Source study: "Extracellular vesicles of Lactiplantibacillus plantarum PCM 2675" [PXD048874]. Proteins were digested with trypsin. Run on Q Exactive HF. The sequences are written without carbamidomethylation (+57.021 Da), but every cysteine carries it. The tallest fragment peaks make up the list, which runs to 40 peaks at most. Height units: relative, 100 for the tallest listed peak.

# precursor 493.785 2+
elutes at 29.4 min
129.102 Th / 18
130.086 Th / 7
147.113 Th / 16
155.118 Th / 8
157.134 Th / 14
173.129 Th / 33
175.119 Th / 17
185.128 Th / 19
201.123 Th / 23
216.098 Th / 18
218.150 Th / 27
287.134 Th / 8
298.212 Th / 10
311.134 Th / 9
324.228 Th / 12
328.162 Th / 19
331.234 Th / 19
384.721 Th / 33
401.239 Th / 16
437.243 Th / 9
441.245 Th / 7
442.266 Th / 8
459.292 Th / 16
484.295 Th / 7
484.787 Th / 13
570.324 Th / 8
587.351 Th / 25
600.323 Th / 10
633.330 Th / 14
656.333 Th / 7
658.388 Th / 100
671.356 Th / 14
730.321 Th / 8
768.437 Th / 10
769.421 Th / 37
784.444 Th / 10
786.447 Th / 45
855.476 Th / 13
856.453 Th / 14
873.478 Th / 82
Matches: {"LSQAQQIAK": "99%"}
Molecular formula: C42H75N13O14
Monoisotopic mass: 985.5556 Da
Explained intensity: 76%
Bond coverage: 8 of 8
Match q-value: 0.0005
Residues whose order the peaks leave open: none
Fragment ions: 129.102 -> y1-H2O, 130.086 -> y1-NH3, 147.113 -> y1, 157.134 -> internal-IA-CO, 173.129 -> a2, 185.128 -> internal-IA, 201.123 -> b2, 216.098 -> internal-SQ, 218.150 -> y2, 287.134 -> internal-SQA, 328.162 -> internal-QAQ, 331.234 -> y3, 437.243 -> y8(2+), 441.245 -> internal-AQQI, 442.266 -> y4-NH3, 459.292 -> y4, 570.324 -> y5-NH3, 587.351 -> y5, 656.333 -> b6, 658.388 -> y6, 769.421 -> b7, 786.447 -> y7, 855.476 -> y8-H2O, 856.453 -> y8-NH3, 873.478 -> y8